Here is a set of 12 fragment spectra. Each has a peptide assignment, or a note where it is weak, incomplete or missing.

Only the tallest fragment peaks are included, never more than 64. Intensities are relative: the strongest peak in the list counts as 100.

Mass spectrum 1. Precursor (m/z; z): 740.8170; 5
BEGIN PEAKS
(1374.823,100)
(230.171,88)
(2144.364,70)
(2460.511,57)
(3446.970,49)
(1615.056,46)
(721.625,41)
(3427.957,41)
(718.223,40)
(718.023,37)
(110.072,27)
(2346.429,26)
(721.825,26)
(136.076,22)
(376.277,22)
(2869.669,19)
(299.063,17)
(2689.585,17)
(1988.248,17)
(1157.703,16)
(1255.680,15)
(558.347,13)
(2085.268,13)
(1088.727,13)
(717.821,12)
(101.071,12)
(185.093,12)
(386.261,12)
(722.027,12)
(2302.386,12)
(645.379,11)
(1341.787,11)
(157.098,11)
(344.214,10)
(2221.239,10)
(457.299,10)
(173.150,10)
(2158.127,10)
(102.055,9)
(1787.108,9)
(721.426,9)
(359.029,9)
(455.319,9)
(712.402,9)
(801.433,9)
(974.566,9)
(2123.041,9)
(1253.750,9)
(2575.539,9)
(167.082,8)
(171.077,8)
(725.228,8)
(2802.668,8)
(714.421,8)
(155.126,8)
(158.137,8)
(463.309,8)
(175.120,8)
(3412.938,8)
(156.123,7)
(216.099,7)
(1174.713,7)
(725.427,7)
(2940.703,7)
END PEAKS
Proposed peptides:
- (tmt)-NLTSS(ph)SLNDISDK(tmt)PEK(tmt)DQLK(tmt)NK(tmt) | 55%
- (tmt)-NLTSSS(ph)LNDISDK(tmt)PEK(tmt)DQLK(tmt)NK(tmt) | 30%
The site of the modification is ambiguous.
Peak assignments, assuming the first:
101.07 immonium Q
102.06 immonium E
230.17 whole tag
344.21 b1
376.28 y1
457.30 b2
558.35 b3
645.38 b4
801.43 b6-H3PO4
1088.73 y5
1787.11 y9
2123.04 b15-NH3
2144.36 y10
2346.43 y12

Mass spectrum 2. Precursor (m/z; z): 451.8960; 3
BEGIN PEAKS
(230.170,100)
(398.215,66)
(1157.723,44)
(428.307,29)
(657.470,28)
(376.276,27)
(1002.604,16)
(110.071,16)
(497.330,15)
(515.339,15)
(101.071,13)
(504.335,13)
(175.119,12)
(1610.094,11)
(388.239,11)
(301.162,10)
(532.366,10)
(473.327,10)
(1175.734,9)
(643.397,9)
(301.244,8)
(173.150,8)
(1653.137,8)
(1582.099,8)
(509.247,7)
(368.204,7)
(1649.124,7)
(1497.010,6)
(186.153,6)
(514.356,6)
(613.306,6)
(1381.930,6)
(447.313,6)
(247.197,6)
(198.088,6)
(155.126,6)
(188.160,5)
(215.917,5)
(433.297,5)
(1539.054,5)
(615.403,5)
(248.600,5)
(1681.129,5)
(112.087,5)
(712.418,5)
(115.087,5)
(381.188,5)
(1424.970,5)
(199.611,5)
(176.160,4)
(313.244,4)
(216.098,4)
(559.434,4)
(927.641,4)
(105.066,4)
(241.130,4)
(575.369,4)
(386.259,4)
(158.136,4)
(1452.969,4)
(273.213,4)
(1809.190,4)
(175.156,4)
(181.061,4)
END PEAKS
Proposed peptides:
- (tmt)-VVSQSQPGS(ph)R | 99%
Mods: a TMT 6/10/11-plex tag on the N-terminus and phosphorylation on S9
Peak assignments:
101.07 immonium Q
112.09 immonium R-NH3
175.12 y1
199.61 y4-H3PO4(2+)
230.17 whole tag
248.60 y4(2+)
301.16 y3-H3PO4
301.24 a1
398.22 y4-H3PO4
428.31 b2
497.33 b3-H2O
515.34 b3
613.31 y6-H3PO4
615.40 a4
643.40 b4
712.42 b5-H2O

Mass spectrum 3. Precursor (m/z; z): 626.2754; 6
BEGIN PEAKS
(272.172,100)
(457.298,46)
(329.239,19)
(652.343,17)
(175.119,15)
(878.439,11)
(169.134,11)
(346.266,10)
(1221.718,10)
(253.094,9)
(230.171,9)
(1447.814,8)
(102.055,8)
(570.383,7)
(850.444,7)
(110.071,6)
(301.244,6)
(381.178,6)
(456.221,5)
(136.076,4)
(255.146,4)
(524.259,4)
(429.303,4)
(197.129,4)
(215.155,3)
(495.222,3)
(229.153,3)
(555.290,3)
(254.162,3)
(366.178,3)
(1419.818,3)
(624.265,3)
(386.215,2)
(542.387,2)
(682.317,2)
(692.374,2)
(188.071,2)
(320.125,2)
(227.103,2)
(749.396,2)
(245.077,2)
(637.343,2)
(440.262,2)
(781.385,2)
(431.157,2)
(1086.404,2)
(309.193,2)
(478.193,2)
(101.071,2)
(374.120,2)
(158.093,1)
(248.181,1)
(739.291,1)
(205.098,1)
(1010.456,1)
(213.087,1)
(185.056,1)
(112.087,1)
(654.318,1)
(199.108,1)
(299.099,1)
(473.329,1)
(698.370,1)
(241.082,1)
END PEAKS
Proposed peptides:
- (tmt)-VQIPVSRPDPEPVS(ph)DNEEDS(ph)YDEEIHDPR | 35%
- (tmt)-VQIPVSRPDPEPVSDNEEDS(ph)Y(ph)DEEIHDPR | 30%
- (tmt)-VQIPVSRPDPEPVS(ph)DNEEDSY(ph)DEEIHDPR | 25%
The site of the modification is ambiguous.
Peak assignments, assuming the first:
101.07 immonium Q
102.06 immonium E
110.07 immonium H
112.09 immonium R-NH3
136.08 immonium Y
158.09 y1-NH3
169.13 internal PV-CO
175.12 y1
197.13 internal PV
199.11 internal PE-CO
213.09 internal PD
227.10 internal PE
230.17 whole tag
245.08 internal ED
253.09 internal HD
254.16 y2-H2O
255.15 y2-NH3
272.17 y2
301.24 a1
329.24 b1
366.18 internal IHD
374.12 internal EED
429.30 a2
440.26 internal PVSR
456.22 internal SRPD
457.30 b2
495.22 internal EIHD
524.26 y4
542.39 a3
570.38 b3
637.34 y5
652.34 internal PVSRPD
1010.46 y8
1221.72 b9
1419.82 a11
1447.81 b11

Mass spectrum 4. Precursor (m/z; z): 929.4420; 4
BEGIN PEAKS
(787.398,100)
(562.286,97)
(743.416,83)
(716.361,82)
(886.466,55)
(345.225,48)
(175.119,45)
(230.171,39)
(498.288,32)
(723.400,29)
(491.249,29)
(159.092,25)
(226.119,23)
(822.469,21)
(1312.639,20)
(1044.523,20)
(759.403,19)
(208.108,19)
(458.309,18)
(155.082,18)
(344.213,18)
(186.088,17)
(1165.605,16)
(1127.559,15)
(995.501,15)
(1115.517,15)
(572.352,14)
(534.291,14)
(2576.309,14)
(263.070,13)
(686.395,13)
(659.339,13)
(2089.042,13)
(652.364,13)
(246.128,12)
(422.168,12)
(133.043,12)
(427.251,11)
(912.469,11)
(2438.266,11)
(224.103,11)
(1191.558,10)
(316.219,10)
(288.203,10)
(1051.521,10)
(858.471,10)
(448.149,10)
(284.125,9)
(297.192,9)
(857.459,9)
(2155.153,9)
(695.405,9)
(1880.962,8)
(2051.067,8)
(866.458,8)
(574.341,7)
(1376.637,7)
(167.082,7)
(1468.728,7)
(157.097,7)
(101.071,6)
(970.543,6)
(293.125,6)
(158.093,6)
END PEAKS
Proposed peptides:
- (tmt)-NM(ox)APGAVC(cam)S(ph)PGESK(tmt)ELGVGQM(ox)DWGNNLGLR | 85%
- (tmt)-NM(ox)APGAVC(cam)SPGES(ph)K(tmt)ELGVGQM(ox)DWGNNLGLR | 15%
The site of the modification is ambiguous.
Mods: a TMT 6/10/11-plex tag on the N-terminus, oxidation on M2, carbamidomethylation on C8, phosphorylation on S9, a TMT 6/10/11-plex tag on K14 and oxidation on M21
Peak assignments, assuming the first:
101.07 immonium Q
133.04 immonium C(cam)
155.08 internal PG
157.10 internal GV
158.09 y1-NH3
159.09 immonium W
175.12 y1
186.09 internal GQ
226.12 internal APG
230.17 whole tag
263.07 internal M(ox)D
284.13 internal PGE
288.20 y2
316.22 a1
344.21 b1
345.23 y3
427.25 b2-CH4SO
448.15 internal GQM(ox)D
458.31 y4
491.25 b2
498.29 b3-CH4SO
534.29 a3
562.29 b3
572.35 y5
574.34 internal ESK(tmt)
652.36 b5-CH4SO
659.34 b4
686.40 y6
716.36 b5
723.40 b6-CH4SO
743.42 y7
759.40 a6
787.40 b6
822.47 b7-CH4SO
857.46 internal PGESK(tmt)E
858.47 a7
886.47 b7
912.47 y8-NH3
1044.52 y9
1115.52 b9-H3PO4
1127.56 y10-CH4SO
1191.56 y10
1312.64 y12-CH4SO
1376.64 y12
1468.73 y14-CH4SO
2155.15 y18-CH4SO
2438.27 y21-CH4SO

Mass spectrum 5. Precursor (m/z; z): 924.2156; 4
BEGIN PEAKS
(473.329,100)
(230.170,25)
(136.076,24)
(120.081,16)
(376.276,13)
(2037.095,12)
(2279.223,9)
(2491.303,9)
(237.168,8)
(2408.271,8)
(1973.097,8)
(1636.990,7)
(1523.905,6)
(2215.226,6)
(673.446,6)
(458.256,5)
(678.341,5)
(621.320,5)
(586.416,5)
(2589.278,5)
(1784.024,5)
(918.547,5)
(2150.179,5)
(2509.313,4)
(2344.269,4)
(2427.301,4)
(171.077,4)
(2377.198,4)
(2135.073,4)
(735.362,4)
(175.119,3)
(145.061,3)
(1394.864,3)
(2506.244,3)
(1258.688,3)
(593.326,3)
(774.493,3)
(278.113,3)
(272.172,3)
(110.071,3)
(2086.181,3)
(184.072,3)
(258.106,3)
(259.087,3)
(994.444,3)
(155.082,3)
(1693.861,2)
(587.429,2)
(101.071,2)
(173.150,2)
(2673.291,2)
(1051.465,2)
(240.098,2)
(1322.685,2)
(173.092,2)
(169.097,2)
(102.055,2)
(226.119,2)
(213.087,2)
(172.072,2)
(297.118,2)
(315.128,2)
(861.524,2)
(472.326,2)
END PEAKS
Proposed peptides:
- (tmt)-K(tmt)SFSK(tmt)EELM(ox)S(ph)S(ph)DLEETAGSTSIPK(tmt) | 98%
Mods: a TMT 6/10/11-plex tag on the N-terminus, a TMT 6/10/11-plex tag on K1, a TMT 6/10/11-plex tag on K5, oxidation on M9, phosphorylation on S10, phosphorylation on S11 and a TMT 6/10/11-plex tag on K24
Peak assignments:
102.06 immonium E
120.08 immonium F
145.06 internal GS
155.08 internal TA-H2O
173.09 internal TA
230.17 whole tag
237.17 y2(2+)
376.28 y1
473.33 y2
586.42 y3
587.43 b1
673.45 y4
774.49 y5
861.52 y6
918.55 y7
1394.86 b6
1523.91 b7
1636.99 b8
1784.02 b9
2135.07 b12-H3PO4
2377.20 b14-H3PO4
2506.24 b15-H3PO4

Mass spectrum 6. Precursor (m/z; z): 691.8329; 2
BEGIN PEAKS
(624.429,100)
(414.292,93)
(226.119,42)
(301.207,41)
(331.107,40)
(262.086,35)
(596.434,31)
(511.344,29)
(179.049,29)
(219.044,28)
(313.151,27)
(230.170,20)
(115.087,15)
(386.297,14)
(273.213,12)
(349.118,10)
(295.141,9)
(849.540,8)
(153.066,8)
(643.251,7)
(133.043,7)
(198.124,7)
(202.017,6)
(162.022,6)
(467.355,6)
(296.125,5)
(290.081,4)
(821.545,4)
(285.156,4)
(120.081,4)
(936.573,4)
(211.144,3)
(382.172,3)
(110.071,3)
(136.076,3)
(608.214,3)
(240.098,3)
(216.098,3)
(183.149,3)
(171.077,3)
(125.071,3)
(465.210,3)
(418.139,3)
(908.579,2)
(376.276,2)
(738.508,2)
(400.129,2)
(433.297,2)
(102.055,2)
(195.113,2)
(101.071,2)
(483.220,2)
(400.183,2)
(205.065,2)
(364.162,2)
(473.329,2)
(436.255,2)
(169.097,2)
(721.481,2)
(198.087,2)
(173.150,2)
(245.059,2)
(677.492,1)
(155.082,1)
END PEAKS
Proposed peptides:
- (tmt)-ALPLPQSST(ph)C(cam) | 80%
- (tmt)-ALPLPQSS(ph)TC(cam) | 20%
The site of the modification is ambiguous.
Peak assignments, assuming the first:
101.07 immonium Q
133.04 immonium C(cam)
179.05 y1
183.15 internal LP-CO
198.09 internal QS-H2O
198.12 internal PQ-CO
211.14 internal LP
216.10 internal QS
226.12 internal PQ
230.17 whole tag
262.09 y2-H3PO4
273.21 a1
295.14 internal PQS-H2O
301.21 b1
313.15 internal PQS
349.12 y3-H3PO4
386.30 a2
400.18 internal PQSS
414.29 b2
436.26 internal PLPQ
511.34 b3
596.43 a4
624.43 b4
721.48 b5
821.55 a6
849.54 b6
908.58 a7
936.57 b7

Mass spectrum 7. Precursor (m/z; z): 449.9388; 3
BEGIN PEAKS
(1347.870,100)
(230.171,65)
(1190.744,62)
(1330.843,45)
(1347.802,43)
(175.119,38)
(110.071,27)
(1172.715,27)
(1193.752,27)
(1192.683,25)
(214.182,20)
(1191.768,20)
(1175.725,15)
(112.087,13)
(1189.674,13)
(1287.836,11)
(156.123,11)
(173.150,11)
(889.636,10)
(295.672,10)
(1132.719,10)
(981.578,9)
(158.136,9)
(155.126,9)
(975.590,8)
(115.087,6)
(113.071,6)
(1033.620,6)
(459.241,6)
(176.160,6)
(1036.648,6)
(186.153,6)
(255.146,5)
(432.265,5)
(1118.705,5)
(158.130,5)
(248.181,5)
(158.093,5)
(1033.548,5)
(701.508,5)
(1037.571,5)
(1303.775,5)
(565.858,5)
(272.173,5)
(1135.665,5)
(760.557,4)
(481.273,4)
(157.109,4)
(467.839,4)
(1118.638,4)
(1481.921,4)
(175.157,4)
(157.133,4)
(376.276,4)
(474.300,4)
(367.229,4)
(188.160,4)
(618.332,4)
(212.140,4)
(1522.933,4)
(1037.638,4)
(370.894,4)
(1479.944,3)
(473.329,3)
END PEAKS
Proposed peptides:
- (tmt)-HGGHK(tmt)TPR | 90%
Mods: a TMT 6/10/11-plex tag on the N-terminus and a TMT 6/10/11-plex tag on K5
Peak assignments:
110.07 immonium H
112.09 immonium R-NH3
157.11 y1-H2O
158.09 y1-NH3
175.12 y1
230.17 whole tag
255.15 y2-NH3
272.17 y2
367.23 b1
481.27 b3
618.33 b4
975.59 b5
981.58 y7
1347.80 precursor

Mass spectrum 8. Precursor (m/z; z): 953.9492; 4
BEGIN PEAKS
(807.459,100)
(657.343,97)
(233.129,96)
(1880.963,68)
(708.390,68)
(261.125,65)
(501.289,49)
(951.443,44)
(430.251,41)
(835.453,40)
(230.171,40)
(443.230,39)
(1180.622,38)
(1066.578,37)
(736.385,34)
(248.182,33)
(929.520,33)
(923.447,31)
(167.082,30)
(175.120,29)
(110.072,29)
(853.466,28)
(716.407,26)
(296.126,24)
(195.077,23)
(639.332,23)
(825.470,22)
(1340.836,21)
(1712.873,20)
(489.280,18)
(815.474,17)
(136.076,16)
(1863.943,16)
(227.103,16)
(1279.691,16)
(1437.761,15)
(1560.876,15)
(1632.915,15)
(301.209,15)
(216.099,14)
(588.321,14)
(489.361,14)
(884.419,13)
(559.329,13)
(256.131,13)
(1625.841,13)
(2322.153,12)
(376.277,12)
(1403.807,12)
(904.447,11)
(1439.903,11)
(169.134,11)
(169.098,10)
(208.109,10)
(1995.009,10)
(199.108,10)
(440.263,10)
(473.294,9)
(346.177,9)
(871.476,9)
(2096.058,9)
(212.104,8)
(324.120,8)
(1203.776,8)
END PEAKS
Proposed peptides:
- (tmt)-AEASS(ph)PVPYLS(ph)PETNPASSTSAVNHNVNLTNVR | 85%
- (tmt)-AEASS(ph)PVPY(ph)LSPETNPASSTSAVNHNVNLTNVR | 10%
The site of the modification is ambiguous.
Mods: a TMT 6/10/11-plex tag on the N-terminus, phosphorylation on S5 and phosphorylation on S11
Peak assignments, assuming the first:
110.07 immonium H
136.08 immonium Y
169.10 internal PA
175.12 y1
199.11 internal PE-CO
212.10 internal NP
216.10 internal TN
227.10 internal PE
230.17 whole tag
233.13 internal PY-CO
256.13 internal PAS
261.13 internal PY
301.21 b1
430.25 b2
473.29 a3
489.28 y4
501.29 b3
588.32 b4
657.34 b5-H3PO4
716.41 y6
815.47 y7
853.47 b7-H3PO4
923.45 a7
929.52 y8
951.44 b7
1066.58 y9
1180.62 y10
1279.69 y11
1437.76 y13
1625.84 y15
1712.87 y16
1863.94 y18-NH3
1880.96 y18
1995.01 y19
2096.06 y20
2322.15 y22

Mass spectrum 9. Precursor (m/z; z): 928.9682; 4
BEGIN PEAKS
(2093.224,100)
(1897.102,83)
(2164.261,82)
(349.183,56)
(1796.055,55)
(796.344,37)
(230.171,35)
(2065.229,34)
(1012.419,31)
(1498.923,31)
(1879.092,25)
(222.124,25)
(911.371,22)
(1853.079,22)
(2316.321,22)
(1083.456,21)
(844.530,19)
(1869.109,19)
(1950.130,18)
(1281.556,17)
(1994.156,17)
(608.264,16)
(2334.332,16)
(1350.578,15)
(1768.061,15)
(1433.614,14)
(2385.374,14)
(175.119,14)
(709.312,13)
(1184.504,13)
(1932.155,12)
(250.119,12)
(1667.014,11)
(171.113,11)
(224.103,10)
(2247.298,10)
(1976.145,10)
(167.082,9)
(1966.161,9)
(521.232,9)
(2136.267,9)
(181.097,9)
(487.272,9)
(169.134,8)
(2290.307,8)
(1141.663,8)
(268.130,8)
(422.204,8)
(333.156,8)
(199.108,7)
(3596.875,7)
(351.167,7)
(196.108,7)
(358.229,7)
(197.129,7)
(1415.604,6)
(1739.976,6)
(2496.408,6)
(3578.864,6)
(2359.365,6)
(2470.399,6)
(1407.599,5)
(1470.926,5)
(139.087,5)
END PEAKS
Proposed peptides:
- (tmt)-QEK(tmt)PAEK(tmt)PAETPVATS(ph)PTATDSTSGDSSR | 90%
- (tmt)-QEK(tmt)PAEK(tmt)PAETPVAT(ph)SPTATDSTSGDSSR | 5%
The site of the modification is ambiguous.
Mods: a TMT 6/10/11-plex tag on the N-terminus, a TMT 6/10/11-plex tag on K3, a TMT 6/10/11-plex tag on K7 and phosphorylation on S16
Peak assignments, assuming the first:
169.13 internal PV-CO
171.11 internal VA
175.12 y1
181.10 internal TP-H2O
197.13 internal PV
199.11 internal TP
230.17 whole tag
349.18 y3
358.23 b1
487.27 b2
521.23 y5
608.26 y6
709.31 y7
796.34 y8
844.53 b3
911.37 y9
1012.42 y10
1083.46 y11
1141.66 b6
1184.50 y12
1281.56 y13
1350.58 y14-H3PO4
1470.93 a7
1498.92 b7
1667.01 b9
1768.06 a10
1796.06 b10
1869.11 a11
1879.09 b11-H2O
1897.10 b11
1966.16 a12
1976.15 b12-H2O
1994.16 b12
2065.23 a13
2093.22 b13
2136.27 a14
2164.26 b14
2247.30 b15-H2O
2334.33 b16-H3PO4

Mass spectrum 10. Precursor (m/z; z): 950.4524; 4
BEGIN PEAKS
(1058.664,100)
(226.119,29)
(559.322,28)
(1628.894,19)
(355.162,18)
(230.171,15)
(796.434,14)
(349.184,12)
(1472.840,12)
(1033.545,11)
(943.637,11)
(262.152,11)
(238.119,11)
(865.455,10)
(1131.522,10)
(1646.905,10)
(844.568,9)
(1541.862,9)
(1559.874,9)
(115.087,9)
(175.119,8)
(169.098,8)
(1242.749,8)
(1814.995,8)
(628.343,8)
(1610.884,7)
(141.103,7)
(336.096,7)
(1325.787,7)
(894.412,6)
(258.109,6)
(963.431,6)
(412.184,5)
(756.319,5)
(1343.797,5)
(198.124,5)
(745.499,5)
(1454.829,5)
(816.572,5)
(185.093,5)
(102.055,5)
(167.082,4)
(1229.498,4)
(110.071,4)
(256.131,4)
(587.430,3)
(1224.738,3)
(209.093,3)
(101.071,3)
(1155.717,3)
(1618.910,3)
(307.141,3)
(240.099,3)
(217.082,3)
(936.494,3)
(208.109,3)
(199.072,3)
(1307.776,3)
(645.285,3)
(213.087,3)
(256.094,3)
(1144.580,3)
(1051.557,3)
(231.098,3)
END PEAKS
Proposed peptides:
- (tmt)-K(tmt)ASVVDPSTESSPAPQEGSEQPAS(ph)PAS(ph)PLSSR | 99%
Mods: a TMT 6/10/11-plex tag on the N-terminus, a TMT 6/10/11-plex tag on K1, phosphorylation on S24 and phosphorylation on S27
Peak assignments:
101.07 immonium Q
102.06 immonium E
141.10 internal PA-CO
167.08 internal PS-H2O
169.10 internal PA
175.12 y1
185.09 internal PS
198.12 internal PQ-CO
199.07 internal ES-H2O
213.09 internal DP
217.08 internal ES
226.12 internal PQ
230.17 whole tag
231.10 internal TE
238.12 internal SPA-H2O
240.10 internal QE-H2O
256.13 internal SPA
258.11 internal QE
262.15 y2
336.10 internal PAS(ph)
349.18 y3
355.16 internal PQE
412.18 internal PQEG
559.32 y5
587.43 b1
628.34 y6-H3PO4
745.50 b3
796.43 y8-H3PO4
816.57 a4
844.57 b4
894.41 y8
943.64 b5
963.43 y9-H3PO4
1058.66 b6
1131.52 y11-H3PO4
1155.72 b7
1224.74 b8-H2O
1229.50 y11
1242.75 b8
1325.79 b9-H2O
1343.80 b9
1454.83 b10-H2O
1472.84 b10
1541.86 b11-H2O
1559.87 b11
1618.91 a12
1628.89 b12-H2O
1646.91 b12
1815.00 b14

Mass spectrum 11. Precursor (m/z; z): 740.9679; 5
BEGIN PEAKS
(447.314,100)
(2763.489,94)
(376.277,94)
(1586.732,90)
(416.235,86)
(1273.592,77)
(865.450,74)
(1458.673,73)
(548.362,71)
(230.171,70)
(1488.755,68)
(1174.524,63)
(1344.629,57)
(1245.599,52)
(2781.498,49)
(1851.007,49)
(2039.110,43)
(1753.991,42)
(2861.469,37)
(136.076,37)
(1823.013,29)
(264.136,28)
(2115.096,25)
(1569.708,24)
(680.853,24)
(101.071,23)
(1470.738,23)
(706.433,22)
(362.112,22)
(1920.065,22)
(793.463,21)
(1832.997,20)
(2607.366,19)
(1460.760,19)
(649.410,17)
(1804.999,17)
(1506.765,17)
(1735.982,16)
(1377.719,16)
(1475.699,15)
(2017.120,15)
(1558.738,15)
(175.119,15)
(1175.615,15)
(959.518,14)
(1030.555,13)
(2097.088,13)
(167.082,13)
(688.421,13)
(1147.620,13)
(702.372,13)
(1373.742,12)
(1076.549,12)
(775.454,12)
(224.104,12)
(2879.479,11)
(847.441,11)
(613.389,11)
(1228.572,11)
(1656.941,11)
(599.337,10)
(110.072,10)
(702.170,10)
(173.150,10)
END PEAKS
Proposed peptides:
- (tmt)-ADHRSS(ph)PNVANQPPS(ph)PGGK(tmt)SAYASGTTAK(tmt) | 80%
- (tmt)-ADHRS(ph)SPNVANQPPS(ph)PGGK(tmt)SAYASGTTAK(tmt) | 10%
The site of the modification is ambiguous.
Peak assignments, assuming the first:
101.07 immonium Q
110.07 immonium H
136.08 immonium Y
230.17 whole tag
362.11 internal PPS(ph)
376.28 y1
416.24 b2
447.31 y2
548.36 y3
649.41 y4
680.85 b11-H3PO4(2+)
688.42 y5-H2O
706.43 y5
775.45 y6-H2O
793.46 y6
865.45 b6-H3PO4
1076.55 b8-H3PO4
1174.52 b8
1175.62 b9-H3PO4
1245.60 a9
1273.59 b9
1344.63 b10
1458.67 b11
1488.76 b12-H3PO4
1558.74 a12
1569.71 b12-NH3
1586.73 b12
1656.94 y13
1735.98 y14-H2O
1753.99 y14
1823.01 y15-H3PO4
1920.07 y16-H3PO4
2017.12 y17-H3PO4
2097.09 y17-H2O
2115.10 y17

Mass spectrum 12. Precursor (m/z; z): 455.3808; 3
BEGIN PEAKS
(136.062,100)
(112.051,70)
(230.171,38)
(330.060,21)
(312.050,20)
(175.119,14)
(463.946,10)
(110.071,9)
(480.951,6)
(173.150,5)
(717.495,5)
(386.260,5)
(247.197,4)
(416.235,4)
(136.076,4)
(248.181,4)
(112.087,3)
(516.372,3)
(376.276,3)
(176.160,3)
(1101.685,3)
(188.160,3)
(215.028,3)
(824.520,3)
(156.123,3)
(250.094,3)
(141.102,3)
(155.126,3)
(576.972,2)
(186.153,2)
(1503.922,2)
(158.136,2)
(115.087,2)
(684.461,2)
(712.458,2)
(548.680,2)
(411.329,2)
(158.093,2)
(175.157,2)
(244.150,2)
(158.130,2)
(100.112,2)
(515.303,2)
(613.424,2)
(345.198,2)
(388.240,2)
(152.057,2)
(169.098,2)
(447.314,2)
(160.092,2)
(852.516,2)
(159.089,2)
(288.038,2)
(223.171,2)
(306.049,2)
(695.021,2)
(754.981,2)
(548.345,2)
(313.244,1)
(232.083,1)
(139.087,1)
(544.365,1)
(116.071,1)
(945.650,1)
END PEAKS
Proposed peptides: no confident match

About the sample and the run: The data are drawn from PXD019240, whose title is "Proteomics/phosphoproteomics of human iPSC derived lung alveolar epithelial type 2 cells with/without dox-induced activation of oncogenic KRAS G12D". The material is from Homo sapiens. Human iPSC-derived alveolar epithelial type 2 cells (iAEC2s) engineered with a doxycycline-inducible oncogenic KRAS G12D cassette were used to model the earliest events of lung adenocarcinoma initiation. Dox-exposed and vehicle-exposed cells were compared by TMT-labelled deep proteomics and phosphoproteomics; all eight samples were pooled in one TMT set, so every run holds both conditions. Proteins were cut into peptides with trypsin. Measurements were performed with Q Exactive HF-X as the instrument. The peak lists were processed by MaxQuant, which moves fragments of known charge to their 1+ m/z.